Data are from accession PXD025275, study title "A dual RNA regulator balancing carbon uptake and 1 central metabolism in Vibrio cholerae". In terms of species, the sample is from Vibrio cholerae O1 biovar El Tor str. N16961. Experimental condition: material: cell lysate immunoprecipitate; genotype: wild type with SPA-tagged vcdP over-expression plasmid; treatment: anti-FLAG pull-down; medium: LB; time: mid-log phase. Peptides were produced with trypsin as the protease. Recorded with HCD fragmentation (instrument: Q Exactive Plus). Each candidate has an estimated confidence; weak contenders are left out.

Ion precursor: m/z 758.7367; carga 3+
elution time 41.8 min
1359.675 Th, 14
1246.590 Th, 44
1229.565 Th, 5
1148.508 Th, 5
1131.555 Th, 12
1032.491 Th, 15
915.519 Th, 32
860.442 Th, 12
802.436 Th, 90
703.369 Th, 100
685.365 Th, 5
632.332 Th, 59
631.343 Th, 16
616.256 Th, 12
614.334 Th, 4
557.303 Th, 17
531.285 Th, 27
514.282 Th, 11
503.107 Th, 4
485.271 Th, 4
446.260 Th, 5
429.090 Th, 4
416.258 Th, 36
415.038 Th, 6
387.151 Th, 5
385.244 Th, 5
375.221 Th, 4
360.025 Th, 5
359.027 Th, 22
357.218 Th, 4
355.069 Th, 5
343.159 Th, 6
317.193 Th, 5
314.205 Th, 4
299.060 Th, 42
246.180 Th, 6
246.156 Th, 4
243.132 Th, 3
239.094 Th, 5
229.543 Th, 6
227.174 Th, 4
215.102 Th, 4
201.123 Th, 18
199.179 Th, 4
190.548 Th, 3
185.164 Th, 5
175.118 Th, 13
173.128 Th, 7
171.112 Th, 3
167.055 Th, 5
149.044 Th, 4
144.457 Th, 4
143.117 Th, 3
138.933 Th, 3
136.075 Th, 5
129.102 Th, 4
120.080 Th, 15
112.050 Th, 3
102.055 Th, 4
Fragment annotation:
- y1 +R, 175.118
- y2 +A, 246.156
- y3 +A, 317.193
- y4 +V, 416.258
- y5 +D, 531.285
- y6 +T, 632.332
- y7 +A, 703.369
- y8 +V, 802.436
- y9 +L, 915.519
- b2 +IL, 227.174
- b5 +EQF, 631.343
- b7 +TQ, 860.442
- b9 +GD, 1032.491
- b10 +V, 1131.555
- b11 +D, 1246.590
- b12 +I, 1359.675
- y7-18, 685.365
- b11-17, 1229.565
- a2, 199.179
- int(VA-28), 143.117
- int(VA), 171.112
- int(DV), 215.102
- int(LE), 243.132
- int(LVAT), 385.244
- int(GDVD), 387.151
- Imm-E, 102.055
- Imm-F, 120.080
Sequences that fit:
1. ILEQFTQGDVDILVATDVAAR (prob. 99%)
Modifications: none
Precursor error: -0.9 ppm
Intensity explained: 69%
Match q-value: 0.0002
Protein match: ATP-dependent RNA helicase RhlB (rhlB, Q9KV52)
Residues: 298-318
Protein's organism: Vibrio cholerae
Order not fixed by the main ion series: E3-F5, T6-Q7, G8-D9